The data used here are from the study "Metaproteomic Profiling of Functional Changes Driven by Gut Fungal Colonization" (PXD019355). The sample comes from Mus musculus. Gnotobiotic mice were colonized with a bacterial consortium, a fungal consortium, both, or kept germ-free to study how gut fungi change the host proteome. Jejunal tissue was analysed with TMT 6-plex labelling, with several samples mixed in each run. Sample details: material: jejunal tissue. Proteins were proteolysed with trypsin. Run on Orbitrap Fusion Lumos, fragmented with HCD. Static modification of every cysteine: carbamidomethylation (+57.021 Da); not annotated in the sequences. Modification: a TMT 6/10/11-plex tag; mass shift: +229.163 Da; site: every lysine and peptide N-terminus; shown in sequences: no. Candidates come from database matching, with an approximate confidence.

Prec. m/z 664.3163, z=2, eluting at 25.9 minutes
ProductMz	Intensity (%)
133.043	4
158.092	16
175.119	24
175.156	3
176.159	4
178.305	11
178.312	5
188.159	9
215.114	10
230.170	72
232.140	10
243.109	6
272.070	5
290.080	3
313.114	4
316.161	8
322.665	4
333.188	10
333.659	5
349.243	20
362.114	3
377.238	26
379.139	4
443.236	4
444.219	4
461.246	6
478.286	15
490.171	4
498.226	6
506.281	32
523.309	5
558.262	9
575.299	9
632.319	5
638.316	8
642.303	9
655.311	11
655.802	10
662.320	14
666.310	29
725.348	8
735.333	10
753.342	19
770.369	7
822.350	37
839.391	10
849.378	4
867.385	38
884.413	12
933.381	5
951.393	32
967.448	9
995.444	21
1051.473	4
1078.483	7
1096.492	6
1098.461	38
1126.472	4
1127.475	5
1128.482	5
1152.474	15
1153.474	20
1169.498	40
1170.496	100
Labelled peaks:
  175.12 y(1)
  232.14 y(2)
  333.19 y(3)
  461.25 y(4)
  662.32 y(6)
  822.35 y(7)
  951.39 y(8)
  377.24 b(1)
  506.28 b(2)
  666.31 b(3)
  753.34 b(4)
  867.39 b(5)
  995.44 b(6)
  1096.49 b(7)
  158.09 y(1)-NH3
  215.11 y(2)-NH3
  316.16 y(3)-NH3
  443.24 y(4)-H2O
  444.22 y(4)-NH3
  558.26 y(5)-NH3
  933.38 y(8)-H2O
  735.33 b(4)-H2O
  849.38 b(5)-H2O
  1078.48 b(7)-H2O
  349.24 a(1)
  478.29 a(2)
  638.32 a(3)
  725.35 a(4)
  839.39 a(5)
  967.45 a(6)
  655.31 precursor-H2O^2
  655.80 precursor-NH3^2
  243.11 internal-NQ
  272.07 internal-EC-H2O
  290.08 internal-EC
  362.11 internal-CSN
  490.17 internal-CSNQ
  133.04 Imm-C(cam)
  230.17 whole tag
Possible sequences:
- FECSNQTGR, high, 99%
Modified residues: only the fixed ones
Precursor mass error: -0.7 ppm
Matched intensity: 63%
Bond coverage: 8 of 8
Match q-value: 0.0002
Protein match: Villin-1 (Vil1, Q62468)
Position in protein: 622-630
Observed mass: 1326.618 Da
Specificity: one end was not made by the enzyme
Residues whose order the peaks leave open: none